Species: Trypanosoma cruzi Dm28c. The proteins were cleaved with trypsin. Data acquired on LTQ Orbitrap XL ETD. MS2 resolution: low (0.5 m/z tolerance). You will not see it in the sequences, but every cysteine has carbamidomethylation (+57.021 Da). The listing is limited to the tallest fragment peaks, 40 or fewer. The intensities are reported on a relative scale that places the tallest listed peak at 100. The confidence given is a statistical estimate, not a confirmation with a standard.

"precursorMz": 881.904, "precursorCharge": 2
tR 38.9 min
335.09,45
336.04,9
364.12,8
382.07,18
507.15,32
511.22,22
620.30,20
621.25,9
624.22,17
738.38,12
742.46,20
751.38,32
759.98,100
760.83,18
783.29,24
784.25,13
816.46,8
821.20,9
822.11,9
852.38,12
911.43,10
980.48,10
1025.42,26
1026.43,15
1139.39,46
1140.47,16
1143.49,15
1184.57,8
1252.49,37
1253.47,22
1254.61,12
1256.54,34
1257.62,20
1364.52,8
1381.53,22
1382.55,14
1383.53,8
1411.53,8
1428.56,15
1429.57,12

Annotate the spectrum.
y2 at 335.09, b3-H2O at 364.12, b3 at 382.07, y4 at 507.15, b4 at 511.22, y5 at 620.30, y5 isotope at 621.25, b5 at 624.22, b6 at 738.38, y12++ at 759.98, y6 at 783.29, y6 isotope at 784.25, y13++ at 816.46, b7 at 852.38, y7 at 911.43, b8 at 980.48, y8 at 1025.42, y8 isotope at 1026.43, y9 at 1139.39, y9 isotope at 1140.47, b9 at 1143.49, y10 at 1252.49, y10 isotope at 1253.47, b10 at 1256.54, b10 isotope at 1257.62, y11-NH3 at 1364.52, y11 at 1381.53, y11 isotope at 1382.55, b12-NH3 at 1411.53, b12 at 1428.56, b12 isotope at 1429.57

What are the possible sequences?
MIHELNNQYIGDCR
Reliability: 0.99

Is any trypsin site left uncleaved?
Zero missed sites.

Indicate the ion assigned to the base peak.
m/z 759.98 is labelled y12++, which refers to the last 12 residues (HELNNQYIGDCR), charge 2+.

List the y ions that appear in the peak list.
y2, y4, y5, y6, y7, y8, y9, y10, y11, y12 and y13.